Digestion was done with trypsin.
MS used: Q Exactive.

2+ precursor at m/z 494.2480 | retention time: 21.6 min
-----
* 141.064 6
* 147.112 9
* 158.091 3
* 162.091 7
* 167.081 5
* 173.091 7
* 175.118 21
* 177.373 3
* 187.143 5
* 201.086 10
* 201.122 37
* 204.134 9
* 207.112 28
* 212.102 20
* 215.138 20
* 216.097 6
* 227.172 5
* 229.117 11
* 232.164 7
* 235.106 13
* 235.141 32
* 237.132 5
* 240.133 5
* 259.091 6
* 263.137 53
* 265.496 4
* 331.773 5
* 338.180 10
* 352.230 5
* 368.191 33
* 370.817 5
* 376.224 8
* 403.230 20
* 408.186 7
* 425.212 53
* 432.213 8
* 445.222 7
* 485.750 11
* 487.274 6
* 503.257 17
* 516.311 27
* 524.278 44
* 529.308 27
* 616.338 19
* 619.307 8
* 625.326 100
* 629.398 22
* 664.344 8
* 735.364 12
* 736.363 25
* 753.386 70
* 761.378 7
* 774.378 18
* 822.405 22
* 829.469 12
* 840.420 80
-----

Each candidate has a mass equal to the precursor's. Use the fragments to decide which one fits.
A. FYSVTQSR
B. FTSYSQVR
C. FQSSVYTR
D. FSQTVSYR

The peptide is FSQTVSYR (D). The counts of b and y ions that match are 2 for A, 2 for B, 3 for C and 8 for D.

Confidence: almost certain
Peak identities: y5 (625.326); y7 (840.420); y6 (753.386); y3 (425.212); y4 (524.278); internal TV (201.122); y6-H2O++ (368.191); a2 (207.112); y6-NH3 (736.363); y7-H2O (822.405); y1 (175.118); b2 (235.106); y2 (338.180); y3-NH3 (408.186); internal SQ (216.097); y1-NH3 (158.091)